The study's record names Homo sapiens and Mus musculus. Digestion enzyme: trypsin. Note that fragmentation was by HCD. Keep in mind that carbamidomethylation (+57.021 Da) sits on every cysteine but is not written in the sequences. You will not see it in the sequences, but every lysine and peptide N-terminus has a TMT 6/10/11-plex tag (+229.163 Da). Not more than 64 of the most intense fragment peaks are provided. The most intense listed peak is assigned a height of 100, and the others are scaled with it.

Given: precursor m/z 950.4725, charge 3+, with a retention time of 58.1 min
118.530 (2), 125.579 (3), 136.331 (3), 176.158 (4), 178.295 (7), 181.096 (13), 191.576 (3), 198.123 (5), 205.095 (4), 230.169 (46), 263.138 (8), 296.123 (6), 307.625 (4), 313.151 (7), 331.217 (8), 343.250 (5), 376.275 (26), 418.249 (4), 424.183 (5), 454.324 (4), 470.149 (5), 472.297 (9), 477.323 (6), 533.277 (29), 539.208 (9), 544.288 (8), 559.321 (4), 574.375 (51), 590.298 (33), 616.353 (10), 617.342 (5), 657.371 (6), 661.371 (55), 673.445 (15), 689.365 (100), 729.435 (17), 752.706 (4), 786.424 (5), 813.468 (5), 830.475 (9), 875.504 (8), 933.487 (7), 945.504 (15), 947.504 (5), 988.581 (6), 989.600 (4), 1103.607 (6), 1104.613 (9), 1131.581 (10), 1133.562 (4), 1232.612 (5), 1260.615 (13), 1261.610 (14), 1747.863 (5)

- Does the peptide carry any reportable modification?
  Yes. What should be reported: oxidation on M12.

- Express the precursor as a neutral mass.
  That works out to 2848.396 Da: (m/z − 1.00728) × 3.

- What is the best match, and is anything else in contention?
  LESGLTNGEEPM(ox)DQDLSDVPTK
How sure: secure, 99%

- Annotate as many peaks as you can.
  tag ion (230.169), b1 (343.250), y1 (376.275), b2 (472.297), y2 (477.323), b3 (559.321), y3 (574.375), b4 (616.353), y4 (673.445), b5 (729.435), b6 (830.475), y6 (875.504), y7 (988.581), y8 (1103.607)